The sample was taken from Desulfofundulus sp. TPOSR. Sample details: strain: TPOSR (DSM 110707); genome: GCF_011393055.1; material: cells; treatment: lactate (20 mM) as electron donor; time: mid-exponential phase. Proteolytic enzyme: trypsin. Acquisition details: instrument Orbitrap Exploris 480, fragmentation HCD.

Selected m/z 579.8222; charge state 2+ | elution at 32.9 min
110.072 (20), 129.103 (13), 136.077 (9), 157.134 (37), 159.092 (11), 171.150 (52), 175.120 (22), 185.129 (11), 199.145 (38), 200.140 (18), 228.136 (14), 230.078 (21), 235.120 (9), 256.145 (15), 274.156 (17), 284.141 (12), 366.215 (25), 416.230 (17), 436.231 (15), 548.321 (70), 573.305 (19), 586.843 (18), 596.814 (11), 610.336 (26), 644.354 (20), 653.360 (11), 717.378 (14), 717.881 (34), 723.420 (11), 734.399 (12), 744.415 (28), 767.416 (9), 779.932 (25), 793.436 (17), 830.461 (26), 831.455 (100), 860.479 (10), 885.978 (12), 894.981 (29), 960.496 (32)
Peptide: VVEPWPLYR
How sure: firm
Neutral mass: 1157.630 Da
Residues whose order the peaks leave open: P6-Y8
Peak labels: 175.12 is y1 +R, 548.32 is y4 +PLY, 734.40 is y5 +W, 831.46 is y6 +P, 416.23 is y6^2+, 960.50 is y7 +E, 199.15 is b2 +VV, 717.38 is y5-NH3, 171.15 is a2, 256.15 is int(PW-CO), 284.14 is int(PW), 136.08 is Y immonium, 159.09 is W immonium